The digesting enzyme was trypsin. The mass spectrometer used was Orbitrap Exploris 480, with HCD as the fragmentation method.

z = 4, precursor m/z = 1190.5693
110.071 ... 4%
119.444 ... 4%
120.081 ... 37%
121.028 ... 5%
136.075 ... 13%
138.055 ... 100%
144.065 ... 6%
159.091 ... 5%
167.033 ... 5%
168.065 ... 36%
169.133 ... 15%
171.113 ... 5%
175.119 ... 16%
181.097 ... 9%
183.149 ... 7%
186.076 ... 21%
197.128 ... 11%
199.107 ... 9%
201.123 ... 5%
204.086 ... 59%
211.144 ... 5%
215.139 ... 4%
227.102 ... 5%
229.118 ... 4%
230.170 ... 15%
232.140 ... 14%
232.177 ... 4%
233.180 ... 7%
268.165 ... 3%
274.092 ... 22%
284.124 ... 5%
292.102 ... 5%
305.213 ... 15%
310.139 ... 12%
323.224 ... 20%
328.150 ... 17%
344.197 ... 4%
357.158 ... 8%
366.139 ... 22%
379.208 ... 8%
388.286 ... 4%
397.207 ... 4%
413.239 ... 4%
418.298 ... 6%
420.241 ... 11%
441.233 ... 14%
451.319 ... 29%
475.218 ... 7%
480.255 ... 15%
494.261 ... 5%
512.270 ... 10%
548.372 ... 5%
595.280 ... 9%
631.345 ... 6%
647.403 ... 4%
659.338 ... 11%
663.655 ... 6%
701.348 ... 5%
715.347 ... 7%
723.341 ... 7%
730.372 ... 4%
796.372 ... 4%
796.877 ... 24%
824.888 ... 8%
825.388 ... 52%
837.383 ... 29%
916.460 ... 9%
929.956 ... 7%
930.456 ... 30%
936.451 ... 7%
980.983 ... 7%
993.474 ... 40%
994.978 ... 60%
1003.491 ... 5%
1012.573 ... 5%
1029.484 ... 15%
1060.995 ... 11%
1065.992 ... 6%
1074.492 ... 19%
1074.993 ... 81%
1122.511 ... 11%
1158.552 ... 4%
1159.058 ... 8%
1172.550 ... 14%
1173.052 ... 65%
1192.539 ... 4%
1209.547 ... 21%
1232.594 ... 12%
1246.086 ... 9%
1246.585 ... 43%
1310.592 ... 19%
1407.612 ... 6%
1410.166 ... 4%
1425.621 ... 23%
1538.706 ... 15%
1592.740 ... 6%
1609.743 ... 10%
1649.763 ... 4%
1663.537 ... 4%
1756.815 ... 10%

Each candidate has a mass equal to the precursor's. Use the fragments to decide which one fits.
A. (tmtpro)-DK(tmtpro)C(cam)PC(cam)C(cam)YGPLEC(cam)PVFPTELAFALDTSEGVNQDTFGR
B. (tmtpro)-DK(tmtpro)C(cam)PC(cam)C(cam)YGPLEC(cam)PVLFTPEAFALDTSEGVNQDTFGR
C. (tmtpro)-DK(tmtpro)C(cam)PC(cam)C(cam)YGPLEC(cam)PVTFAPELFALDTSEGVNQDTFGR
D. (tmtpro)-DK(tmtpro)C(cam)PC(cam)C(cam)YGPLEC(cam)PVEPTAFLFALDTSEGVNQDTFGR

(tmtpro)-DK(tmtpro)C(cam)PC(cam)C(cam)YGPLEC(cam)PVFPTELAFALDTSEGVNQDTFGR, choice A. The b and y ions that match come to 29 for A, 27 for B, 27 for C and 27 for D.

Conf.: secure
Peak annotations: 120.081 imm(F), 136.075 imm(Y), 169.133 internal PV-CO, 171.113 internal PT-CO, 175.119 y1, 181.097 internal PT-H2O, 183.149 internal PL-CO, 197.128 internal PV, 199.107 internal PT, 201.123 internal LD-CO, 211.144 internal PL, 229.118 internal LD, 232.140 y2, 268.165 internal GPL, 305.213 tag ion, 310.139 internal PTE-H2O, 328.150 internal PTE, 344.197 internal PVF, 357.158 internal C(cam)PV, 379.208 y3, 397.207 internal GPLE, 420.241 b1, 441.233 internal PTEL, 475.218 internal FPTE, 480.255 y4, 512.270 internal PTELA, 595.280 y5, 659.338 internal PTELAF, 715.347 b6^2, 723.341 y6, 796.372 y15-H2O^2, 796.877 b7^2, 825.388 b8^2, 837.383 y7, 930.456 b10^2, 936.451 y8, 993.474 y9, 994.978 b11^2, 1012.573 b3, 1065.992 b12-H2O^2, 1074.993 b12^2, 1122.511 y10, 1173.052 b14^2, 1209.547 y11, 1246.585 b15^2, 1310.592 y12, 1407.612 y13-H2O, 1410.166 b18^2, 1425.621 y13, 1538.706 y14, 1592.740 b7, 1609.743 y15, 1649.763 b8, 1756.815 y16